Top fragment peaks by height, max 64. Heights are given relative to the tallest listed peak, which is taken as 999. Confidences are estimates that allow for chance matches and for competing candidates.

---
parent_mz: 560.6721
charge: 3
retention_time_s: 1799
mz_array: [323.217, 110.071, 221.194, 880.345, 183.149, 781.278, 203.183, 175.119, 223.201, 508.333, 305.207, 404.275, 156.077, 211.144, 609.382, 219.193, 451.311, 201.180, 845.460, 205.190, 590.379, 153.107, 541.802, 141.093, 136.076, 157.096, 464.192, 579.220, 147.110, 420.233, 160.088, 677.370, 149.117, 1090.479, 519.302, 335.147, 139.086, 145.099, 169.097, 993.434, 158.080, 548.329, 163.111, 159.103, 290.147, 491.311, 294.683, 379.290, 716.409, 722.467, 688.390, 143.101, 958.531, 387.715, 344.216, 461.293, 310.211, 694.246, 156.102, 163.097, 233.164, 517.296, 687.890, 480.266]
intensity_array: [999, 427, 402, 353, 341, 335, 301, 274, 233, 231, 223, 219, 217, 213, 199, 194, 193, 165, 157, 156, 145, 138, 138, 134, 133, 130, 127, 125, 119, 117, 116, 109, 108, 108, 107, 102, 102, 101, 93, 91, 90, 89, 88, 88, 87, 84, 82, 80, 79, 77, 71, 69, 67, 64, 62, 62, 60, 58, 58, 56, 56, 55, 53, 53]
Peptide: K[+304.2054]DEPAILTGK[+304.2054]
Estimated probability: 80%
Could also be: [+304.2054]-KDEPAILTGK[+304.2054] 5%
Positional isomers that this scan does not fully resolve.
Protein: Sulfatase N-terminal domain-containing protein (C7M84_000179, A0A423TX87); Species: Penaeus vannamei
What each peak is under the best match: 305.21 is tag ion | 387.72 is b4++ | 451.31 is y1 | 491.31 is y2-NH3 | 508.33 is y2 | 548.33 is b2 | 609.38 is y3 | 677.37 is b3 | 722.47 is y4 | 845.46 is b5 | 958.53 is b6

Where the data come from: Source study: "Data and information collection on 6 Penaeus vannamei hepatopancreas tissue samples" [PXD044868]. Derived from Penaeus vannamei. Sample details: material: hepatopancreas; treatment: white spot syndrome virus infection; time: 12 h post infection. enzyme=trypsin. Acquisition instrument: Q Exactive HF.